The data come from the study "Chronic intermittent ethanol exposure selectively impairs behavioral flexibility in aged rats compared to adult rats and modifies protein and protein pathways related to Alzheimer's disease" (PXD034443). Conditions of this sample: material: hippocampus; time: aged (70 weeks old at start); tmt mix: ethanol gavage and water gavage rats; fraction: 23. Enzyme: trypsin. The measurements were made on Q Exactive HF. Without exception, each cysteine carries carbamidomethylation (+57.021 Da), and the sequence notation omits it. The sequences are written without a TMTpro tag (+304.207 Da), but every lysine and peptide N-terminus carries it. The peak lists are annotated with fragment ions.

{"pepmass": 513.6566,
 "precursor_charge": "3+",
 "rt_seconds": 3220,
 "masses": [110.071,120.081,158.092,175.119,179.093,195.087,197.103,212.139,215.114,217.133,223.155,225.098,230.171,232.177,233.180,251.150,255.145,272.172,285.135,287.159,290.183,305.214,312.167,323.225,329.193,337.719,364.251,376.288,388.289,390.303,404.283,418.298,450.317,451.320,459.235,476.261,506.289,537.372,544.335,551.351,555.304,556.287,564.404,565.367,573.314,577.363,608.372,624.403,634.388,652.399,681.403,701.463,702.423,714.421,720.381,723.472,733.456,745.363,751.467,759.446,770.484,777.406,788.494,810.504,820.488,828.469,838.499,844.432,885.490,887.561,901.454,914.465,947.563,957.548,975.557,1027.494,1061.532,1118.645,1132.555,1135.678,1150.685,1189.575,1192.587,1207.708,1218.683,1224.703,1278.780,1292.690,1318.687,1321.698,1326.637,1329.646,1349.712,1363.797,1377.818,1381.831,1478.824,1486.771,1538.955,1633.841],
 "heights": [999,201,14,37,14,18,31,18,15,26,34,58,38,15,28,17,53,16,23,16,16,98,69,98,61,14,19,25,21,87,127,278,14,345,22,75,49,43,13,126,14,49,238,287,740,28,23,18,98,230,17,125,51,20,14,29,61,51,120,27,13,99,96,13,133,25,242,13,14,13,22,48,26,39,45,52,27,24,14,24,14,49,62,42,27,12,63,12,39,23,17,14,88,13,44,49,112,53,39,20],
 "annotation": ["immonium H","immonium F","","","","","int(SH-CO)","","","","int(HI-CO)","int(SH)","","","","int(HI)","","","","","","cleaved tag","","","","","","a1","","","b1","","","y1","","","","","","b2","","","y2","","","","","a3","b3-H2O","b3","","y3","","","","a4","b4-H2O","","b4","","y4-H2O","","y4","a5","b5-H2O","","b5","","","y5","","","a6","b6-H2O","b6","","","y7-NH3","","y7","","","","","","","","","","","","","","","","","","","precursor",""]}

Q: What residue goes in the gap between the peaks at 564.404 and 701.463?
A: The peaks are 137.059 apart, matching histidine (H) with residue mass 137.059.

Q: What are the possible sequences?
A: VFTVSHIK (99%)